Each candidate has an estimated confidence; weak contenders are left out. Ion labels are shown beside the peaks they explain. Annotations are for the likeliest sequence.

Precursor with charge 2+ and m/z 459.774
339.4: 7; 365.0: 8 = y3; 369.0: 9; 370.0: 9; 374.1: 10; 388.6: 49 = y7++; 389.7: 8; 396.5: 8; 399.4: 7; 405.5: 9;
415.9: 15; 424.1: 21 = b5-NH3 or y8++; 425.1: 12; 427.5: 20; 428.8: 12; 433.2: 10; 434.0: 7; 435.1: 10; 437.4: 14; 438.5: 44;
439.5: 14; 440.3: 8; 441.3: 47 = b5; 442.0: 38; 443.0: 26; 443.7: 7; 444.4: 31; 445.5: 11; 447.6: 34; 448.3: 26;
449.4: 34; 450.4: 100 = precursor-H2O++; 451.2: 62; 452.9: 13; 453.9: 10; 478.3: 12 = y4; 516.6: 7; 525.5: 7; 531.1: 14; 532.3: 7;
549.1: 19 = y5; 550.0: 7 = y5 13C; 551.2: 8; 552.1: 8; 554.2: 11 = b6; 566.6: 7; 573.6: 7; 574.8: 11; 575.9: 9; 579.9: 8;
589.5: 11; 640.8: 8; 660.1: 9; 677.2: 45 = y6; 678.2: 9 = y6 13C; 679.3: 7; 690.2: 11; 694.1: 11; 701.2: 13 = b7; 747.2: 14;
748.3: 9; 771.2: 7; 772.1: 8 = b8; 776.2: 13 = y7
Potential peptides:
- AAVQALFAK, probability 0.99
Modified residues: none
Molecular formula: C43H71N11O11
Theoretical neutral mass: 917.5335 Da
Bond coverage: 7 of 8
Protein: Armadillo-like repeats domain-containing protein (KP509_03G050800, A0A8T2V3Y4)

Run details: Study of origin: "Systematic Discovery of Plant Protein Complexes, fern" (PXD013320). In terms of species, the sample is from Ceratopteris richardii. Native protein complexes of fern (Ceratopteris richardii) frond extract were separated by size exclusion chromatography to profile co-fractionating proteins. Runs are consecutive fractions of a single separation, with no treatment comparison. Experimental condition: run type: fraction series; material: frond extract; extract: native extract, size exclusion chromatography. Enzyme used for proteolysis: trypsin. The measurements were made on Orbitrap Fusion. Fragments were measured at unit resolution, so match them within 0.5 m/z.